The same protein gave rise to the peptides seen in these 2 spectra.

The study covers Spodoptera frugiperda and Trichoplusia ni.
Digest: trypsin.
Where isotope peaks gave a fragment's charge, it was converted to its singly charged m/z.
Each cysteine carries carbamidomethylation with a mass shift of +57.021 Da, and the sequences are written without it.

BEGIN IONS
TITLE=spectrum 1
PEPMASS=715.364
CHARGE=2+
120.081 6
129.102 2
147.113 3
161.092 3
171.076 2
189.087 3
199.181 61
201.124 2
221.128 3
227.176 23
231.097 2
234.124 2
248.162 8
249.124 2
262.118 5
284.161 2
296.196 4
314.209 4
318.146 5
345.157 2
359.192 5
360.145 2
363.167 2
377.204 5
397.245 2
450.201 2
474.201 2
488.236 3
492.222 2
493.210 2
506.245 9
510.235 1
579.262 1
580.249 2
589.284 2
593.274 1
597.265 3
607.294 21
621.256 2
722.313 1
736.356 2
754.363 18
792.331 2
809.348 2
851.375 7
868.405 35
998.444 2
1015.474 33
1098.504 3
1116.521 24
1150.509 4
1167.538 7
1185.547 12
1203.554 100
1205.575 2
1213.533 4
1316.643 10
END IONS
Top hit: LLSTFNFTEETK
Assignment confidence: almost certain, 99%
Ion assignments: {"120.081": "immonium F", "129.102": "y1-H2O", "147.113": "y1", "161.092": "int(ST-CO)", "171.076": "int(ST-H2O)", "189.087": "int(ST)", "199.181": "a2", "201.124": "int(LS)", "221.128": "int(TF-CO)", "227.176": "b2", "231.097": "int(TE)", "234.124": "int(FN-CO)", "248.162": "y2", "249.124": "int(TF)", "262.118": "int(FN)", "296.196": "b3-H2O", "314.209": "b3", "345.157": "int(TFN-H2O)", "359.192": "y3-H2O", "363.167": "int(TFN)", "377.204": "y3", "397.245": "b4-H2O", "450.201": "int(STFN)", "488.236": "y4-H2O", "506.245": "y4", "510.235": "int(TFNF)", "589.284": "y5-H2O", "593.274": "y10-H2O++", "607.294": "y5", "736.356": "y6-H2O", "754.363": "y6", "851.375": "y7-NH3", "868.405": "y7", "998.444": "y8-NH3", "1015.474": "y8", "1098.504": "y9-H2O", "1116.521": "y9", "1185.547": "y10-H2O", "1203.554": "y10", "1316.643": "y11"}

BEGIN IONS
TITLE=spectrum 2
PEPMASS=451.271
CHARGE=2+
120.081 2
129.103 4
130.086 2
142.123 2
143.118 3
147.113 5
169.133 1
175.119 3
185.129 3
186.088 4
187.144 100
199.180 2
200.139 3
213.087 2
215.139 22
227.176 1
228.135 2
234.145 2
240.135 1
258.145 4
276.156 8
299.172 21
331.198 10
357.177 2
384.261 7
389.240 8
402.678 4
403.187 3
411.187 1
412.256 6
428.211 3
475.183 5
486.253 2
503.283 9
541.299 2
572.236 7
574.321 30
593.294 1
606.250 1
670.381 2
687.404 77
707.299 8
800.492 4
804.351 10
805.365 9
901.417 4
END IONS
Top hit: TLLANIEK
Assignment confidence: almost certain, 99%
Ion assignments: {"129.103": "y1-H2O", "130.086": "y1-NH3", "147.113": "y1", "185.129": "int(LA)", "186.088": "int(AN)", "187.144": "a2", "199.180": "int(LL-CO)", "200.139": "int(NI-CO)", "215.139": "b2", "227.176": "int(LL)", "228.135": "int(NI)", "258.145": "y2-H2O", "276.156": "y2", "299.172": "int(LAN)", "357.177": "int(NIE)", "389.240": "y3", "412.256": "int(LLAN)", "486.253": "y4-NH3", "503.283": "y4", "574.321": "y5", "670.381": "y6-NH3", "687.404": "y6", "800.492": "y7"}

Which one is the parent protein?
RNA helicase (LOC113493794, A0A7E5VHD5, Trichoplusia ni).

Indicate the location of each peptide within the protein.
LLSTFNFTEETK (506-517), TLLANIEK (1190-1197).

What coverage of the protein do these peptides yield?
covered=20; length=1368 residues; coverage=1%